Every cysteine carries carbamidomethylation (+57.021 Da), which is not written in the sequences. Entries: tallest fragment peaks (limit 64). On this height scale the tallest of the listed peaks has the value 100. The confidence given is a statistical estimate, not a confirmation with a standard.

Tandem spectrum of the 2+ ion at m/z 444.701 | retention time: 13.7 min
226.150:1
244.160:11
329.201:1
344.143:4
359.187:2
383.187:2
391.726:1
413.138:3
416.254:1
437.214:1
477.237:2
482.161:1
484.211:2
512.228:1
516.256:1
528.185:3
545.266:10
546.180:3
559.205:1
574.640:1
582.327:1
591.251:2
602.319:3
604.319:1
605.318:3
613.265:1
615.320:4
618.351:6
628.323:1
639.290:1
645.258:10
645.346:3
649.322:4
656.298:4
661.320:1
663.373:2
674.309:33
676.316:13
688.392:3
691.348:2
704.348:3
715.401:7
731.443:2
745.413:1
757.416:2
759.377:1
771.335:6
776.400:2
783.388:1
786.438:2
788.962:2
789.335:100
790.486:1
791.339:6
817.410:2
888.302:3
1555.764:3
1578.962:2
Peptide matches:
  VDEWDPK | near certain
Elemental formula: C40H57N9O14
Theoretical neutral mass: 887.4025 Da
Protein match: Uncharacterized protein (PDIGIT_LOCUS12771, A0A9W4UPR6)
Precursor neutral mass: 887.387 Da
Residues the ladder does not order: P6-K7
Peak identities: 244.160 y2 | 359.187 y3 | 545.266 y4 | 674.309 y5 | 789.335 y6 | 344.143 b3 | 656.298 y5-H2O | 771.335 y6-H2O | 546.180 internal DEWD

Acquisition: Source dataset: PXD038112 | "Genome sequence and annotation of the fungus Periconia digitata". Source species: Periconia digitata. The sample: strain: Y3 (CNCM I-4278); material: mycelium. Proteins were proteolysed with trypsin. The instrument in this experiment was timsTOF Pro.